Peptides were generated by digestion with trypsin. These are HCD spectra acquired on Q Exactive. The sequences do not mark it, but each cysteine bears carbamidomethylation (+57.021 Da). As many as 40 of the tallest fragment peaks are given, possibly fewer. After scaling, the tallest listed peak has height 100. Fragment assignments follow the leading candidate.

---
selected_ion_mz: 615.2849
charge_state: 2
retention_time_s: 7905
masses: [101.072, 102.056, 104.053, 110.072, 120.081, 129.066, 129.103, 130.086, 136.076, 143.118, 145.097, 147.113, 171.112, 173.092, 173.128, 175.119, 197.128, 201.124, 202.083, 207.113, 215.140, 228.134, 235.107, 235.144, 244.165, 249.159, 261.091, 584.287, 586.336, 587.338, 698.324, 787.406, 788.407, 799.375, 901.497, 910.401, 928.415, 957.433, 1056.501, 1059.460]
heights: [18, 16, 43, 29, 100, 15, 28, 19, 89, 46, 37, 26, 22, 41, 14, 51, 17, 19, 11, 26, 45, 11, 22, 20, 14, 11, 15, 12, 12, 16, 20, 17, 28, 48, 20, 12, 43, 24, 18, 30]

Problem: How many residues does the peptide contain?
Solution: Peptide length = 10 residues.

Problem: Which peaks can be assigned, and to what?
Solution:
175.119,y1
584.287,y4
698.324,y5
799.375,y6
928.415,y7
1059.460,y8
171.112,b2
910.401,y7-H2O
143.118,a2
102.056,imm. E
104.053,imm. M
120.081,imm. F

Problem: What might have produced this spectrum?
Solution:
1. GLMETNFFDR (near certain, 99%)

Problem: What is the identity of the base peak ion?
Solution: m/z 120.081: imm. F, the immonium ion of phenylalanine.

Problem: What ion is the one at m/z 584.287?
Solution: m/z 584.287 is due to y4, that is, the last 4 residues (FFDR), charge 1+.

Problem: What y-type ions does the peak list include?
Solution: y1, y4, y5, y6, y7 and y8.

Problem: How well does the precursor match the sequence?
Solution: +0.5 ppm, based on a calculated m/z of 615.2846.